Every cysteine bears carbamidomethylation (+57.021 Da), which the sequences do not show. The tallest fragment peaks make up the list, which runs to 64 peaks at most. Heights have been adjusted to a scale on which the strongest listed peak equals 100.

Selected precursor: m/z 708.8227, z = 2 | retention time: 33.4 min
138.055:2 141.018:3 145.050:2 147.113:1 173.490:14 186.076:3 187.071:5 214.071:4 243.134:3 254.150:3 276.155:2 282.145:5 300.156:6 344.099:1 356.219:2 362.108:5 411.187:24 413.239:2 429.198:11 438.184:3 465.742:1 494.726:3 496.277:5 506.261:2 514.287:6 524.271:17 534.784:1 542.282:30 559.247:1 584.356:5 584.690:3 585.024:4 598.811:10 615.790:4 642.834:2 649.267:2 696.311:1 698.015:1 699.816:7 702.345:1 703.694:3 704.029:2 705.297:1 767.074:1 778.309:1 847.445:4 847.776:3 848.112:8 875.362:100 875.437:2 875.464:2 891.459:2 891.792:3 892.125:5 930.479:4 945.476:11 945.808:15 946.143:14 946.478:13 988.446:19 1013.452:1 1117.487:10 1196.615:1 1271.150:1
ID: EGLELPEDEEEK
Conf.: very strong, 99%
Other possibilities: -
Modified residues: none; Calculated mass: 1415.6304 Da; Explained intensity: 61%; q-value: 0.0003; Precursor neutral mass: 1415.631 Da
Assigned peaks:
138.055 2 none
141.018 3 none
145.050 2 none
147.113 1 y1
173.490 14 none
186.076 3 none
187.071 5 b2
214.071 4 none
243.134 3 int(LE)
254.150 3 none
276.155 2 y2
282.145 5 b3-H2O
300.156 6 b3
344.099 1 none
356.219 2 int(LEL)
362.108 5 none
411.187 24 b4-H2O
413.239 2 int(GLEL)
429.198 11 b4
438.184 3 y7++
465.742 1 none
494.726 3 y8++
496.277 5 none
506.261 2 none
514.287 6 a5
524.271 17 b5-H2O
534.784 1 none
542.282 30 b5
559.247 1 y9++
584.356 5 none
584.690 3 none
585.024 4 none
598.811 10 none
615.790 4 y10++
642.834 2 none
649.267 2 y5
696.311 1 none
698.015 1 none
699.816 7 parent-H2O++
702.345 1 none
703.694 3 none
704.029 2 none
705.297 1 none
767.074 1 none
778.309 1 y6
847.445 4 none
847.776 3 none
848.112 8 none
875.362 100 y7
875.437 2 none
875.464 2 none
891.459 2 none
891.792 3 none
892.125 5 none
930.479 4 none
945.476 11 none
945.808 15 none
946.143 14 none
946.478 13 none
988.446 19 y8
1013.452 1 none
1117.487 10 y9
1196.615 1 none
1271.150 1 none

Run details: The biological material was derived from Homo sapiens. Conditions of this sample: strain: SH-SY5Y; material: conditioned culture medium (secretome); genotype: wild type; medium: serum-free RPMI. The protein sample was treated with trypsin for digestion. Setup: Orbitrap Fusion, HCD.